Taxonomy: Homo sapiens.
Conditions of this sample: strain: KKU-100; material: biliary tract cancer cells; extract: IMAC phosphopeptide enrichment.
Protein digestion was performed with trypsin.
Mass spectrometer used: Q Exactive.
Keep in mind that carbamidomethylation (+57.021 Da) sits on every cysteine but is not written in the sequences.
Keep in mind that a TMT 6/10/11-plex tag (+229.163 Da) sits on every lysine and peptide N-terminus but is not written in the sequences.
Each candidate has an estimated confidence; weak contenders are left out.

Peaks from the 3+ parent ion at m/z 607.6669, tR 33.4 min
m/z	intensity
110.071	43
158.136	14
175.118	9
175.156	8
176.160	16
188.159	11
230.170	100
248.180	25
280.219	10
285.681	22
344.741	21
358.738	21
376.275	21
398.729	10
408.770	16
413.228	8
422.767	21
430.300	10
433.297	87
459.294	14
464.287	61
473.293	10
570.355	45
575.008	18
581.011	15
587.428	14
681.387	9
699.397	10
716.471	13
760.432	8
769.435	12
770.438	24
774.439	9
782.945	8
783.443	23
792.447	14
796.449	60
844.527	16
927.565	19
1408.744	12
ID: KEQT(ph)PEHGK - confident
Formula: C68[13C]12H133N17[15N]3O25P
Theoretical neutral mass: 1819.9802 Da
Precursor error: -0.7 ppm
Explained intensity: 67%
Bonds covered: 8 of 8
From protein: Ribosomal L1 domain-containing protein 1 (RSL1D1, O76021)
Protein positions: 337-345
Precursor neutral mass: 1819.979 Da
Order not fixed by the main ion series: none
Fragment matches: 230.170 is tag ion; 433.297 is y2; 464.287 is b4-H3PO4²⁺; 796.449 is y5; 570.355 is y3; 110.071 is imm H; 285.681 is y3²⁺; 376.275 is y1; 422.767 is b3²⁺; 358.738 is b2²⁺; 927.565 is b4-H3PO4; 575.008 is parent-H3PO4³⁺; 844.527 is b3; 587.428 is b1; 716.471 is b2; 699.397 is y4; 398.729 is y5²⁺; 681.387 is y4-H2O